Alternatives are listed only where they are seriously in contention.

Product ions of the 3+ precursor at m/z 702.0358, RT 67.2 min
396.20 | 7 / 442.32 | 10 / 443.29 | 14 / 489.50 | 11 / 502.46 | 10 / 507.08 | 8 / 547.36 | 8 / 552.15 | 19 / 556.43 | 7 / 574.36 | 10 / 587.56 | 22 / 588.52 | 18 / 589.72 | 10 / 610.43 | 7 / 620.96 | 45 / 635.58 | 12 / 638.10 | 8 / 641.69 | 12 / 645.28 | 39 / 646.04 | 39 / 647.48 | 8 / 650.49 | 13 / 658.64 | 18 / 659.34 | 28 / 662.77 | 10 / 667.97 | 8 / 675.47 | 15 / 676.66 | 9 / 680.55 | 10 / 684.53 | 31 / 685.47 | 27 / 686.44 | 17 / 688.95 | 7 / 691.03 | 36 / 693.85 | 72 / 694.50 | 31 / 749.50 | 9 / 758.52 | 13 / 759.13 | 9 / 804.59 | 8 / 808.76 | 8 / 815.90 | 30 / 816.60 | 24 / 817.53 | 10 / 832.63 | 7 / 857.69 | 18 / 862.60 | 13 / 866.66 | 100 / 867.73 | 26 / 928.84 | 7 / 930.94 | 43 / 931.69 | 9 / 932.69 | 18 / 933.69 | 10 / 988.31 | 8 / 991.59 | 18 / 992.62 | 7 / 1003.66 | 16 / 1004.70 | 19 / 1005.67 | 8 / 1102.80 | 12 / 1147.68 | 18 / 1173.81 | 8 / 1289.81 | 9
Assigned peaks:
489.50	y4
675.47	y6
932.69	y8
1003.66	y9
1102.80	y10
552.15	y10²⁺
1173.81	y11
645.28	y12²⁺
815.90	y15²⁺
816.60	b7
808.76	b15²⁺
658.64	y18³⁺ or y6-NH3
817.53	b7 isotope
933.69	y8 isotope
Candidate peptides: {"MNKTDLIN[+0.9840]AVAEQADLTKK": 0.75, "MN[+0.9840]KTDLINAVAEQADLTKK": 0.05, "MNKTDLINAVAEQ[+0.9840]ADLTKK": 0.05}
These differ only in where the modification sits.
Protein match: DNA-binding protein HU (hup, Q99U17)
Taxon: Staphylococcus aureus
Neutral mass: 2103.086 Da

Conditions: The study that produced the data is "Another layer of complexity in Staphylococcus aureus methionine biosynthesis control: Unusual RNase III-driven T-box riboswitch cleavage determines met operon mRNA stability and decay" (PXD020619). The material is from Staphylococcus aureus subsp. aureus str. Newman. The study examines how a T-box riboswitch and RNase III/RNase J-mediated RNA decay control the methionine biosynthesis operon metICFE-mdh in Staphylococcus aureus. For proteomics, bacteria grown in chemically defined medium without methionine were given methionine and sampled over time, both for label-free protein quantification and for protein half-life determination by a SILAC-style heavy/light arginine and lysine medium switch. Proteins were subjected to digestion with trypsin. Precursors were fragmented using CID. Fragment m/z values are accurate only to about 0.5.